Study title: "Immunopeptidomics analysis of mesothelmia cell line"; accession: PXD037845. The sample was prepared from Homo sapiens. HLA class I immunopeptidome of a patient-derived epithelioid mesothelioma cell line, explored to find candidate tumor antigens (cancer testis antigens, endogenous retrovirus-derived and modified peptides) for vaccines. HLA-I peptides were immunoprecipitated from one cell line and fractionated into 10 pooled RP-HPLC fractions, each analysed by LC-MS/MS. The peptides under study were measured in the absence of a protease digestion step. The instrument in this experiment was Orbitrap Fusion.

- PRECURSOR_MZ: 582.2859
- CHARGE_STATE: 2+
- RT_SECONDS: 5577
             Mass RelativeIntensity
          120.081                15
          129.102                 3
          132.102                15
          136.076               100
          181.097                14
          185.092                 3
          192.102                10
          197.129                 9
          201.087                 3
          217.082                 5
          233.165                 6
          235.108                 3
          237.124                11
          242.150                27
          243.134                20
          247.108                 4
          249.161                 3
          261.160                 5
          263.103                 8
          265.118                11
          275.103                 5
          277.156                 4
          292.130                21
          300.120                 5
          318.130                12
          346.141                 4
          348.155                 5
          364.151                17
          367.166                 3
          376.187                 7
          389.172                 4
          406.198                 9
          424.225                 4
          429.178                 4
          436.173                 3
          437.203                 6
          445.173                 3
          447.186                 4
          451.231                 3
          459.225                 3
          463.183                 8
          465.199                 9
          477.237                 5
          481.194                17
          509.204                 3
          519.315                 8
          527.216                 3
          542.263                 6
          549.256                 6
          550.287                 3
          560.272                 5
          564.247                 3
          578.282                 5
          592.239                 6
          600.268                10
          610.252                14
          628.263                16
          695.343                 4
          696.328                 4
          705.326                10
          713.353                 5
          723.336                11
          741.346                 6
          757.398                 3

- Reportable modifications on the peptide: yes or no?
  The answer is no.

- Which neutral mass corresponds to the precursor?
  Multiplying (m/z − 1.00728) by 2 gives a neutral mass of 1162.557 Da.

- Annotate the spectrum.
  120.081: imm F
132.102: y1
136.076: imm Y
217.082: internal-TD
233.165: internal-FI-CO
235.108: internal-DF-CO
237.124: a2
242.150: y2-H2O
243.134: y2-NH3
247.108: b2-H2O
249.161: internal-IY-CO
261.160: internal-FI
263.103: internal-DF
265.118: b2
277.156: internal-IY
292.130: internal-YQ
300.120: internal-TTD-H2O
318.130: internal-TTD
346.141: internal-TDF-H2O
348.155: b3-H2O
364.151: internal-TDF
376.187: internal-DFI
406.198: y3-NH3
424.225: internal-FIY
463.183: b4-H2O
465.199: internal-TTDF
477.237: internal-TDFI
481.194: b4
600.268: a5
610.252: b5-H2O
628.263: b5
713.353: a6
723.336: b6-H2O
741.346: b6

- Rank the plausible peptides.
  1. YTTDFIYQL: 99%

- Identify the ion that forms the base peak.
  The annotation at m/z 136.076 is imm Y, which stands for the immonium ion of tyrosine.